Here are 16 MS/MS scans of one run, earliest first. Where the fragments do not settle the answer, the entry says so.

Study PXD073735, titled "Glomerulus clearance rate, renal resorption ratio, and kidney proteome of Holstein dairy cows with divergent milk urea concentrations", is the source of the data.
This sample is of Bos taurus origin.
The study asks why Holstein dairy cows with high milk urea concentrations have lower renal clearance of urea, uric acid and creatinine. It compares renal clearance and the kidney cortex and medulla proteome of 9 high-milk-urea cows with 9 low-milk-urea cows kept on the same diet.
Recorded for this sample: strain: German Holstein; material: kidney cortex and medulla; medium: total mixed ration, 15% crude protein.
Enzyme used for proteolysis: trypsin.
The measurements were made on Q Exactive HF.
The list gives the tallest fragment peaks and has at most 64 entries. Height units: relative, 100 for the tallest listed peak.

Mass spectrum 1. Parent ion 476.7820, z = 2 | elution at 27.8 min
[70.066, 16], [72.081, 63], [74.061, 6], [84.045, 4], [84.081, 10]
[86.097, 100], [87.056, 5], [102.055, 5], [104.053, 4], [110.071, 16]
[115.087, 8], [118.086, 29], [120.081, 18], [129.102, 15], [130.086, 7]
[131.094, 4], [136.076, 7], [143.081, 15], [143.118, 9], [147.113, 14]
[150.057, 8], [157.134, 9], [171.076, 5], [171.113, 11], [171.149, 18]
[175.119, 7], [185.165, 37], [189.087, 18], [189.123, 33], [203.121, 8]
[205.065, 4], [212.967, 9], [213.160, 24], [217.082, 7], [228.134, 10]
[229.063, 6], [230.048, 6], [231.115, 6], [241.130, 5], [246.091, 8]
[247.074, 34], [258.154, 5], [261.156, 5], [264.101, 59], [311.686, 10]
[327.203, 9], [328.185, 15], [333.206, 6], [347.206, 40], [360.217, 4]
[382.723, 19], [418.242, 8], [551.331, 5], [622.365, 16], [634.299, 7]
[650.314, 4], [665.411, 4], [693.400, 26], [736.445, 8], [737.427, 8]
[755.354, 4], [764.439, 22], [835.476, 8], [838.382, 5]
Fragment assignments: y1 +V 118.09, y2 +A 189.12, b2 +TR 258.15, b5 +PPV 551.33, b6 +A 622.37, b6++ 311.69, b7 +A 693.40, b7++ 347.21, b8 +A 764.44, b8++ 382.72, b9 +A 835.48, b9++ 418.24, y2-H2O 171.11, b2-NH3 241.13, a1 74.06, a7 665.41, a8 736.45, Imm-P 70.07, Imm-V 72.08
Best hit: TRPPVAAAAV
Posterior probability: 0.99
Other possibilities: none close
PTMs: none; Error: -0.8 ppm; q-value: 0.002; Observed mass: 951.549 Da

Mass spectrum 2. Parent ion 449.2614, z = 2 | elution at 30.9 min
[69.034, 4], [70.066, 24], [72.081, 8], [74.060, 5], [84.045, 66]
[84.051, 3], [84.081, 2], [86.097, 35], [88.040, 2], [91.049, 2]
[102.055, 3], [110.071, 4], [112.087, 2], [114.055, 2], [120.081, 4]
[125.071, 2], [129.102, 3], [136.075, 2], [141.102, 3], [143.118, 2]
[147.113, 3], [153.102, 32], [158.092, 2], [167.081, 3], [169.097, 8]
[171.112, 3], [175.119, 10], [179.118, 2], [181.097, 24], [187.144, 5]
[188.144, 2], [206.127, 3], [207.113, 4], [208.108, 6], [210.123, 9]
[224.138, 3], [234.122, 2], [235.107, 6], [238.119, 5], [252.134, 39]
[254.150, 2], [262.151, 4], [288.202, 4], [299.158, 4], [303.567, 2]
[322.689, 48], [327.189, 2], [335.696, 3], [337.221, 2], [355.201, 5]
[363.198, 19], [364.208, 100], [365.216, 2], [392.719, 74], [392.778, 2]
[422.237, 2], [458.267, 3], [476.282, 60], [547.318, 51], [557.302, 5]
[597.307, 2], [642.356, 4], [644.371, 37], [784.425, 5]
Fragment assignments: y1 +R 175.12, y2 +S 262.15, y3 +T 363.20, y4 +L 476.28, y5 +A 547.32, y6 +P 644.37, y6++ 322.69, y7++ +T[Dehydrated] 364.21, y8 +G 784.43, y8++ 392.72, b2 +LG 171.11, b3 +T[Dehydrated] 254.15, b5 +PA 422.24, y1-NH3 158.09, y4-H2O 458.27, y7-H2O++ 355.20, b2-H2O 153.10, a2 143.12, int PA-CO 141.10, int PA 169.10, int T[Dehydrated]P 181.10, int T[Dehydrated]PA-H2O 234.12, int GT[Dehydrated]P 238.12, int T[Dehydrated]PA 252.13, int T[Dehydrated]PAL 365.22, Imm-P 70.07, Imm-T 74.06, Imm-L/I 86.10, Imm-R-NH3 112.09
Best hit: LGT[Dehydrated]PALTSR
Posterior probability: 0.85
Other possibilities: none close
PTMs: dehydration on T3; Error: +0.3 ppm; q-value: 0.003; Observed mass: 896.508 Da

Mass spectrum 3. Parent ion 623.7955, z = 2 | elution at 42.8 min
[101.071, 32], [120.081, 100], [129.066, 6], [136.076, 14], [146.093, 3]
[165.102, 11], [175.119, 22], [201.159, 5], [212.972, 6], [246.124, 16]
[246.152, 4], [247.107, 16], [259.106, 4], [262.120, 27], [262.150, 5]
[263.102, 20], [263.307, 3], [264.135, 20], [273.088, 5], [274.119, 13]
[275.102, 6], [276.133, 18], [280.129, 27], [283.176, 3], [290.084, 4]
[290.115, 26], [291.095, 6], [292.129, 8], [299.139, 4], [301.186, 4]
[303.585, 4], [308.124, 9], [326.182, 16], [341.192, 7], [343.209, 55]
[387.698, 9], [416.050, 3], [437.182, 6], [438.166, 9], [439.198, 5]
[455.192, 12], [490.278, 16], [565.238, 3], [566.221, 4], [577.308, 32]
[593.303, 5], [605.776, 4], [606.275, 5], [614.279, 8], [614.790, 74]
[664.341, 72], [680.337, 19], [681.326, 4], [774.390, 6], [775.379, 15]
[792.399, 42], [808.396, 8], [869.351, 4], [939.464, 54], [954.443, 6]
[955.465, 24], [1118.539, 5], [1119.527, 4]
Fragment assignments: none made
Best hit: not identified
Observed mass: 1245.576 Da

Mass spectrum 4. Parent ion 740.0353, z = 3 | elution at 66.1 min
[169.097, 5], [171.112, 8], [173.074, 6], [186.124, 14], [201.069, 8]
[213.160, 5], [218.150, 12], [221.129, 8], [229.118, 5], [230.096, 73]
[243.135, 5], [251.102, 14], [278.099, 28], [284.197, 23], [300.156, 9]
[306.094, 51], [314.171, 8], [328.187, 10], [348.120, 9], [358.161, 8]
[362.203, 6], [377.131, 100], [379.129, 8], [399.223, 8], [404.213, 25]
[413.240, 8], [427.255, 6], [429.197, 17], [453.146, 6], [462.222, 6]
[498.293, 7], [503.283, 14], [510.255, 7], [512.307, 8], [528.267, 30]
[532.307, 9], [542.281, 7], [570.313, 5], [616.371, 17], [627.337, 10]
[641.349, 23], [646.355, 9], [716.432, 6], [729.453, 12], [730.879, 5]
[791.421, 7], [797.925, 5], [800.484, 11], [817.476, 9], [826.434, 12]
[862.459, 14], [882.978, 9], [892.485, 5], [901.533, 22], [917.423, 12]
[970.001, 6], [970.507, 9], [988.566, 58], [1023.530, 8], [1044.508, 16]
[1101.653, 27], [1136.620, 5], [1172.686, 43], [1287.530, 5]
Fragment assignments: y3 +SQK 362.20, y5 +VA 532.31, y7 +AL 716.43, y8 +T 817.48, y15++ 797.93, y16++ +G 826.43, y17++ +L 882.98, y18++ +C[Propionamide] 970.00, b3 +DYC[Propionamide] 453.15, b11 1287.53, a2 251.10, y18++ iso1 970.51
Best hit: DYC[Propionamide]LGPTHEEAITALVASQK via the M+1 peak
Posterior probability: 0.90
Other possibilities: none close
PTMs: propionamide on C3; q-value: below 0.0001; Observed mass: 2217.084 Da (M+1 peak)

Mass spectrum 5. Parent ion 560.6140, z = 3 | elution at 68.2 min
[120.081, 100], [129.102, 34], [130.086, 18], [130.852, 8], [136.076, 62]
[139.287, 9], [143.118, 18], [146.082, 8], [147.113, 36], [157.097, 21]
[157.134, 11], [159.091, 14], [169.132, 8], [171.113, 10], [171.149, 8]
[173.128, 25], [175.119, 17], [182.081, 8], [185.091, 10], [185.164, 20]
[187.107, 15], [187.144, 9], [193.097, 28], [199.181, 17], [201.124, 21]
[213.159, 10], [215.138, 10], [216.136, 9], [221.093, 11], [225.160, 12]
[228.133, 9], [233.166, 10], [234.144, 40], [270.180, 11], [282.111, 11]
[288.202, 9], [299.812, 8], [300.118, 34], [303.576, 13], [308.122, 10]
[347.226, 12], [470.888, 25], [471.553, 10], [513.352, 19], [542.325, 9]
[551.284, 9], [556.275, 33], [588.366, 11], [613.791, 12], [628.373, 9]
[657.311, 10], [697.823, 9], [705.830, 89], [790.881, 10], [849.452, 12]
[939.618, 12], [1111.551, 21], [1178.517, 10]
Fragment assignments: y1 +K 147.11, y2 +S 234.14, y3 +I 347.23, y6 +GAL 588.37, y11 1111.55, y11++ 556.28, y12++ +D 613.79, y13++ +S 657.31, y14++ +P 705.83, y14+++ 470.89, y16++ +GI 790.88, b2 +VG 157.10, b3 +I 270.18, y1-NH3 130.09, y2-H2O 216.14, b6-H2O 551.28, a2 129.10, int PSD 300.12
Best hit: VGIPSDPSADMGALISK plus a sodium ion in place of a proton (+21.982 Da), site not determined
Posterior probability: 0.90
Other possibilities: none close
Observed mass: 1678.820 Da

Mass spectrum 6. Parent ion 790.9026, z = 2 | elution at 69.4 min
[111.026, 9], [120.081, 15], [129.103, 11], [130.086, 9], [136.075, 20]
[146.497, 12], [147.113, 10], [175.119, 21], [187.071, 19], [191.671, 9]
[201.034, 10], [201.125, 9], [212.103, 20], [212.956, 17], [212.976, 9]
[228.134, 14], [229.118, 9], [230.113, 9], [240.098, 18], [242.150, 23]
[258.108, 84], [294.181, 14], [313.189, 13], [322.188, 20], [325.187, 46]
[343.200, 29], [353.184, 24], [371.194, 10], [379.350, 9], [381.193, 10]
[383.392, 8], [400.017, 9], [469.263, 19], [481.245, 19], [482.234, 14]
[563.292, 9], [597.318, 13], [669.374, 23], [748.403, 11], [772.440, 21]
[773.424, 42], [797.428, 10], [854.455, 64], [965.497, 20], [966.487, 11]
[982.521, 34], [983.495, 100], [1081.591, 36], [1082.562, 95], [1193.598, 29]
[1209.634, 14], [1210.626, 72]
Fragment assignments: y1 +R 175.12, y2 +F 322.19, y3 +F 469.26, y5 +SL 669.37, y6 +Q 797.43, y7 +G 854.46, y8 +Q[Deamidated] 983.50, y9 +V 1082.56, y10 +Q 1210.63, b2 +EG 187.07, b3 +A 258.11, b4 +I 371.19, y8-H2O 965.50, y10-NH3 1193.60, b3-H2O 240.10, b4-H2O 353.18, b5-H2O 481.25, a3 230.11, a4 343.20, int SL 201.13, int QV 228.13, int VQ[Deamidated] 229.12, int IQ 242.15, int AIQ 313.19, Imm-F 120.08
Best hit: EGAIQVQ[Deamidated]GQSLFFR
Posterior probability: 0.99
Other possibilities: none close
PTMs: deamidation on Q7; Error: -5.6 ppm; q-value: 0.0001; Observed mass: 1579.791 Da

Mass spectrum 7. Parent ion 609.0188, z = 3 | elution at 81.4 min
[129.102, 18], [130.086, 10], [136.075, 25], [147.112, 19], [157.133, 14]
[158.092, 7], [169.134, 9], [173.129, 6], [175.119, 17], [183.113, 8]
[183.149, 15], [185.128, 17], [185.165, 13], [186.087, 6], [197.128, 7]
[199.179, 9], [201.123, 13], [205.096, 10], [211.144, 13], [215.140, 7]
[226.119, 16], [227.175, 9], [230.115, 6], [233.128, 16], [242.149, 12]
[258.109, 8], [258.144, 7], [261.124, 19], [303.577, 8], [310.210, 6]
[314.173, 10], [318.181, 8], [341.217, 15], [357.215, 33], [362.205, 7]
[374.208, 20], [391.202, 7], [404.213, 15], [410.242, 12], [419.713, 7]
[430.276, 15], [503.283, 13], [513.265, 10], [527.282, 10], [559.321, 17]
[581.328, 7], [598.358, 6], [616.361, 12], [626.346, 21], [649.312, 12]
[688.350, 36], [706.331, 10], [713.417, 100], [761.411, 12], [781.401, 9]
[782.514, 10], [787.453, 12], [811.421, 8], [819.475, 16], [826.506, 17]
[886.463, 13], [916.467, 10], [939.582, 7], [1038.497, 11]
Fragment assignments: y1 +K 147.11, y3 +NE[Methyl] 404.21, y4 +V 503.28, y5 +L 616.36, y6 +P 713.42, y6++ 357.22, y7 +L 826.51, y8 +L 939.58, b2 +IA 185.13, b3 +E 314.17, b6 +VGG 527.28, b7 +V 626.35, b9 +PY 886.46, y1-H2O 129.10, y1-NH3 130.09, y5-H2O 598.36, a2 157.13, int PLV 310.21, int PYL 374.21, Imm-Y 136.08
Best hit: IAEVGGVPYLLPLVNE[Methyl]K
Posterior probability: 0.75
Other possibilities: none close
Observed mass: 1824.035 Da

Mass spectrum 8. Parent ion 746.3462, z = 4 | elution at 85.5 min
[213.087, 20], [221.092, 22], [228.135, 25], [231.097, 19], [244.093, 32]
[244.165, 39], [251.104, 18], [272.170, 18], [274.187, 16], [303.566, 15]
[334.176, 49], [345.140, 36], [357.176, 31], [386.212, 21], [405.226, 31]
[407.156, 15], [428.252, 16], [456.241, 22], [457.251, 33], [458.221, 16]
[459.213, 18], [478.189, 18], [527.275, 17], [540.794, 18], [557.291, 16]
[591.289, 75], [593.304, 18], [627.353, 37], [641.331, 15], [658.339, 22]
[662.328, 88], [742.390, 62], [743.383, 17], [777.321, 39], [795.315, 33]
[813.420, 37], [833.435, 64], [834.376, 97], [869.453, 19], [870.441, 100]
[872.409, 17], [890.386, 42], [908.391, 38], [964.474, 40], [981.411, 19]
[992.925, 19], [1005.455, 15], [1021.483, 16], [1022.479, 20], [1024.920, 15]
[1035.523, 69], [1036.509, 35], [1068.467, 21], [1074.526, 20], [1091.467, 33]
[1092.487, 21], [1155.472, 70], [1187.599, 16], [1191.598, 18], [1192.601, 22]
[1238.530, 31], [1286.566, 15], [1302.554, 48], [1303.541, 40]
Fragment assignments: y2 +VR 274.19, y3 +M 405.23, y5 +GE 591.29, y6 +A 662.33, y8 +GD 834.38, y9 +M[Oxidation] 981.41, y11 +SS 1155.47, y12 +F 1302.55, b3 +YDQ 407.16, b4 +A 478.19, b7 +TDT 795.32, b8 +I 908.39, b9 +L 1021.48, b8-H2O 890.39, a2 251.10, int GDA 244.09, int TEN 345.14, int ENI 357.18, int TENI 458.22, b9 iso1 1022.48
Best hit: YDQATDTILTVTENIFSSM[Oxidation]GDAGEMVR via the M+2 peak
Posterior probability: 0.98
Other possibilities: none close
PTMs: oxidation on M19; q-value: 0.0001; Observed mass: 2981.356 Da (M+2 peak)

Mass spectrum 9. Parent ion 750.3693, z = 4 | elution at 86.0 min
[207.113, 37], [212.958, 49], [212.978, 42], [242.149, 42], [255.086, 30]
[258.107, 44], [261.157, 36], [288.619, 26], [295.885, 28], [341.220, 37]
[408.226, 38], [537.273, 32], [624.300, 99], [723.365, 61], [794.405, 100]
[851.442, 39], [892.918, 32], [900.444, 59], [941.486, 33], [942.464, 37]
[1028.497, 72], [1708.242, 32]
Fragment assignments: y2 +NK 261.16, y3 +F 408.23, y4 +E 537.27, y5 +S 624.30, y6 +V 723.37, y7 +A 794.41, y8 +F 941.49, y9 +S 1028.50, y17++ 942.46, b4 341.22, b9 900.44, int QE 258.11
Best hit: LLGGLMEADVNEEGVQEALSFAVSEFNK via the M+2 peak
Posterior probability: 0.85
Other possibilities: none close
PTMs: none; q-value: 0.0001; Observed mass: 2997.448 Da (M+2 peak)

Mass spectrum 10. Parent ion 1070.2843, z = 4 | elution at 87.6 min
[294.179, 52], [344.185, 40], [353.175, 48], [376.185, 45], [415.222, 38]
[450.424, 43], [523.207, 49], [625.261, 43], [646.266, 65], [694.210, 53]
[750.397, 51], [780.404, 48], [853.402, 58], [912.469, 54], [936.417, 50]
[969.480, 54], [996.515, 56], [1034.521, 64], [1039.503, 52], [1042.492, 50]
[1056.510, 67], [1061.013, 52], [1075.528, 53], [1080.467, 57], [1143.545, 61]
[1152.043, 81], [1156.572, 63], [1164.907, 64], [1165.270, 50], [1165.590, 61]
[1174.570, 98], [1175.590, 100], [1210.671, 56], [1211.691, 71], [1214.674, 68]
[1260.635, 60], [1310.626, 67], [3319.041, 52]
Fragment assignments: y8 912.47, y9 +G 969.48, y10 +S 1056.51, y11 +S 1143.55, y21++ 1152.04, y28+++ 1034.52, b12 1174.57, y10-NH3 1039.50, b12-H2O 1156.57
Best hit: ALGYDGNSPLSVPSWLDSLGLQDYVHSFLSSGYSSIDTVK via the M+3 peak
Posterior probability: 0.60
Other possibilities: none close
Observed mass: 4277.108 Da (M+3 peak)

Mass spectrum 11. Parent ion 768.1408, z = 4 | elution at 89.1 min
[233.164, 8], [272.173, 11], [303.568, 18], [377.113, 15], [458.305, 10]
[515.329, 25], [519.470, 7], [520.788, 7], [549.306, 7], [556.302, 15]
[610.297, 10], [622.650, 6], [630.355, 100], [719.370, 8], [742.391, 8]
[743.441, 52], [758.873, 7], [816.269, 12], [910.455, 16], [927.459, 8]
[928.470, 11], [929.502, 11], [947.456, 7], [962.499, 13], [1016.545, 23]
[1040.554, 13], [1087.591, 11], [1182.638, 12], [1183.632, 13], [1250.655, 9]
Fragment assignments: y4 458.31, y5 +G 515.33, y6 +N[Deamidated] 630.36, y7 +I 743.44, y8 +W 929.50, y9 +S 1016.55, y10 +A 1087.59, y11 +Y 1250.66, b7 742.39, b10 +ANL 1040.55, b12 +AA 1182.64, b9-NH3 910.46, int C[Propionamide]SD 377.11, b12 iso1 1183.63
Best hit: LGTVEELANLAAFLC[Propionamide]SDYASWIN[Deamidated]GAVIR via the M+1 peak
Posterior probability: 0.90
Other possibilities: none close
PTMs: propionamide on C15 and deamidation on N23; Observed mass: 3068.534 Da (M+1 peak)

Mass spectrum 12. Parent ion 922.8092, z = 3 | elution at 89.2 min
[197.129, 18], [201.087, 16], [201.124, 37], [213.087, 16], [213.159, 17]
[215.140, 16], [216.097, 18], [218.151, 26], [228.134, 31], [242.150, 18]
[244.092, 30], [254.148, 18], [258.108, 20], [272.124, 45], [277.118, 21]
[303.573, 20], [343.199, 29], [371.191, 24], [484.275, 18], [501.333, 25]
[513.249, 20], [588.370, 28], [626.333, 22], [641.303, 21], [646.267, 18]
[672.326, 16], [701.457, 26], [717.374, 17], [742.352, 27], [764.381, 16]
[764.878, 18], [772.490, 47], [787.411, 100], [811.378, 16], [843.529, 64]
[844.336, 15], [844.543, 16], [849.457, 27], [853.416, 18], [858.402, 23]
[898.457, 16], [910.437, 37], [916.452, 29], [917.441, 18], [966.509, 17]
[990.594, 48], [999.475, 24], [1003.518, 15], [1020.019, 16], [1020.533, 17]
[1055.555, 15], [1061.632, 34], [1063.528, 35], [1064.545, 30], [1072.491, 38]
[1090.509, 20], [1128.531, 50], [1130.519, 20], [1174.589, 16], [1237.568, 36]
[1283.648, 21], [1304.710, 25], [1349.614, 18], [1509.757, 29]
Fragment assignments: y2 +AK 218.15, y5 +VAI 501.33, y6 +S 588.37, y7 +L 701.46, y8 +A 772.49, y9 +A 843.53, y10 +F 990.59, y11 +A 1061.63, y13 +NE 1304.71, b8 858.40, b10 +DV 1072.49, y2-NH3 201.12, int AALS 343.20
Best hit: AGWSLEDVDVFEINEAFAALSVAIAK via the M+1 peak
Posterior probability: 0.90
Other possibilities: none close
PTMs: none; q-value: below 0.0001; Observed mass: 2765.406 Da (M+1 peak)

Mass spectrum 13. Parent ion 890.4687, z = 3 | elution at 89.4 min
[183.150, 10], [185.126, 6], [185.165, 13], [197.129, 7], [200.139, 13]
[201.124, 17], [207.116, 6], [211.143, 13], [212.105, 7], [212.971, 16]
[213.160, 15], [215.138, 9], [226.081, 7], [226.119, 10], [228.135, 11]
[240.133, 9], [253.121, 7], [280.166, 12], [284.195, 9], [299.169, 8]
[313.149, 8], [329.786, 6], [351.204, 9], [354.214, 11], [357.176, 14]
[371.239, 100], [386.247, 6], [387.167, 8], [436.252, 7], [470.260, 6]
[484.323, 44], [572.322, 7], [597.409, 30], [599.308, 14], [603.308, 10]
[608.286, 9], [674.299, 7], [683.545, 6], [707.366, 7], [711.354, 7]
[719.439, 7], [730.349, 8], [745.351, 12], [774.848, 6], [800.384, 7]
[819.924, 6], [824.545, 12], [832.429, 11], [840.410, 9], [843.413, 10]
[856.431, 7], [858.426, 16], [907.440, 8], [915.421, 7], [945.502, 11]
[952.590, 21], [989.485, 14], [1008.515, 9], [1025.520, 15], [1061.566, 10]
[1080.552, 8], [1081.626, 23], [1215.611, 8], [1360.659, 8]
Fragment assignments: y3 +PVR 371.24, y4 +L 484.32, y5 +L 597.41, y7 +NL 824.55, y8 +Q 952.59, y9 +E 1081.63, b7 745.35, b8 +L 858.43, b9 +M 989.49, b12 +ELE 1360.66, y3-NH3 354.21, b8-H2O 840.41, int GLL 284.20, int PNT 313.15, int LEN 357.18, int LENL 470.26
Best hit: FDPNTGLLMELENLEQNLLLPVR via the M+1 peak
Posterior probability: 0.45
Other possibilities: FDPNTGLLMELEN[Deamidated]LEQNLLLPVR, probability 0.40
A deamidated peptide is hard to tell from a heavier isotope of the unmodified one.
Observed mass: 2668.384 Da (M+1 peak)

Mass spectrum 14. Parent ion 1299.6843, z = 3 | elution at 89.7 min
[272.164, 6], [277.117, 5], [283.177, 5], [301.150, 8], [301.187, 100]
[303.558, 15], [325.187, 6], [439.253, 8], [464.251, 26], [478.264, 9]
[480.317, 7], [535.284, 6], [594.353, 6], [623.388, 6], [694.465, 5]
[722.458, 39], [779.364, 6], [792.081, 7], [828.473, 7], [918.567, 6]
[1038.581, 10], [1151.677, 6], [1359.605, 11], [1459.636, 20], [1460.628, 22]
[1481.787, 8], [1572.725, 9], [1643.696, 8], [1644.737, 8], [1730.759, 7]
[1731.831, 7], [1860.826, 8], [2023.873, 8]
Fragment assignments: y3 +PGK 301.19, y4 +Y 464.25, y5 +A 535.28, y7 +DE 779.36, y12 1459.64, y13 +I 1572.73, b6 623.39, b7 +V 722.46, b9 +PV 918.57, y3-H2O 283.18, a7 694.47, int NPL 325.19, int PVLE 439.25, int PLGLV 480.32, y12 iso1 1460.63
Best hit: KNPLGLVPVLETSLGQLIYESAITC[Propionamide]EYLDEAYPGK via the M+2 peak
Posterior probability: 0.90
Other possibilities: none close
PTMs: propionamide on C25; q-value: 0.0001; Observed mass: 3896.031 Da (M+2 peak)

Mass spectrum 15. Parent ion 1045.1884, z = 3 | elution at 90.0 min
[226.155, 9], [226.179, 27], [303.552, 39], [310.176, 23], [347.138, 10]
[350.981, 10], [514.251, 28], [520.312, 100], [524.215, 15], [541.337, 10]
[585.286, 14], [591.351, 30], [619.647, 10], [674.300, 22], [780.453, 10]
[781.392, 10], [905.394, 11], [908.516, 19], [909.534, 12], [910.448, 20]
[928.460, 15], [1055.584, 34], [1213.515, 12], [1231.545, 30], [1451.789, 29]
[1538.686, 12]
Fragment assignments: y2 +YK 310.18, y4 +PL 520.31, y5 +A 591.35, y8 +GFL 908.52, y9 +F 1055.58, b7 781.39, b8 +F 928.46, b11 +GDM 1231.55, b8-H2O 910.45, b11-H2O 1213.52, int PSTLD 514.25, int PSTLDA 585.29
Best hit: LGTSQFFFGDMPSTLDAYVFGFLAPLYK via the M+1 peak
Posterior probability: 0.90
Other possibilities: none close
PTMs: none; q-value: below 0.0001; Observed mass: 3132.543 Da (M+1 peak)

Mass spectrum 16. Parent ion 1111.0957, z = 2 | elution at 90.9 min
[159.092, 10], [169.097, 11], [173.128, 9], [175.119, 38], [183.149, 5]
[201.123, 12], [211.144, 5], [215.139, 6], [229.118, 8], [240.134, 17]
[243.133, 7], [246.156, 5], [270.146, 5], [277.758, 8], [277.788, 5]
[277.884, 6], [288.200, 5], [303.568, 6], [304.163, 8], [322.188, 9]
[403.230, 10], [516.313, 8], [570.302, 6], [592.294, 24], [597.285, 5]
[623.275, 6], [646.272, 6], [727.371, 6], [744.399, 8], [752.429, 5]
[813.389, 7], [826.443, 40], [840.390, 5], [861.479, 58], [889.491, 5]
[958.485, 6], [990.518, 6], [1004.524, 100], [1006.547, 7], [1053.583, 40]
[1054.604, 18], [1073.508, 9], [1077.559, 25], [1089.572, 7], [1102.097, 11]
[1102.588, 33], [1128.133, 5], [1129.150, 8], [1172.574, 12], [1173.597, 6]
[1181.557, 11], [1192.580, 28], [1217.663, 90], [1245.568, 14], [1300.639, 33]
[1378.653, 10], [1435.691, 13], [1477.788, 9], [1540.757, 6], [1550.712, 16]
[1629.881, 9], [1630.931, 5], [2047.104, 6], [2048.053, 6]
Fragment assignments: y1 +R 175.12, y2 +A 246.16, y7 744.40, y12 1217.66, y16 1629.88, y20++ 1053.58, b2 +DL 229.12, b5 +LLD[Cation:Na] 592.29, b8 +LIA 889.49, b9 +D 1004.52, b14 1477.79, y7-NH3 727.37, y8-NH3 826.44, a2 201.12, p-H2O++ 1102.10, p-NH3++ 1102.59, int FGV 304.16
Best hit: DLLLDLIADGLFGVPSVNTAR and a sodium ion in place of a proton (+21.982 Da), position not fixed by the fragments
Posterior probability: 0.30
Other possibilities: none close
Observed mass: 2220.177 Da